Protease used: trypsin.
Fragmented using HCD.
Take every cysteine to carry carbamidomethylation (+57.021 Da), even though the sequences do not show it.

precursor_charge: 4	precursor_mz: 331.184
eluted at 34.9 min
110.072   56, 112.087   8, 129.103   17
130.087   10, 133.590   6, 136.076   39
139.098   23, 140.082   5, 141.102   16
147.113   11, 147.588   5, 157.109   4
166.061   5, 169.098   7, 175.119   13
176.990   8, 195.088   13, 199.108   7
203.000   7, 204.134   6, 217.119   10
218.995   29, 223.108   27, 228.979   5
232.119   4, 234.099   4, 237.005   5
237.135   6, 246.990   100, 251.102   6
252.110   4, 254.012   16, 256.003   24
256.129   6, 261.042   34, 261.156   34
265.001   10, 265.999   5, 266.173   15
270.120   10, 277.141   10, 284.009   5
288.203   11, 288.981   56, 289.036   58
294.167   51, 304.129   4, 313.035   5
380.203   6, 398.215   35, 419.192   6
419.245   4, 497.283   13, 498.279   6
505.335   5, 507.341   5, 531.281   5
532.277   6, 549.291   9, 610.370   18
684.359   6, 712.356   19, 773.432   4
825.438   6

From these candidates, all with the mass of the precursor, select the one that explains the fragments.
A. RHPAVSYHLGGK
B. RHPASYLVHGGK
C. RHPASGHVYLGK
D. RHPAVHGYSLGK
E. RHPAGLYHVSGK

B fits best. Matching b and y ions: 6 for A, 13 for B, 6 for C, 4 for D and 5 for E.

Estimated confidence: 99%
What each peak is: H immonium = 110.072; R-NH3 immonium = 112.087; y1-H2O = 129.103; y1-NH3 = 130.087; Y immonium = 136.076; y1 = 147.113; b2 2+ = 147.588; y2 = 204.134; HGG internal = 252.110; PAS internal = 256.129; y3 = 261.156; a2 = 266.173; b2-NH3 = 277.141; b2 = 294.167; y4-H2O = 380.203; y4 = 398.215; PASY internal = 419.192; y5 = 497.283; b9 2+ = 531.281; PASYL internal = 532.277; b5 = 549.291; y6 = 610.370; a6 = 684.359; b6 = 712.356; y7 = 773.432; b7 = 825.438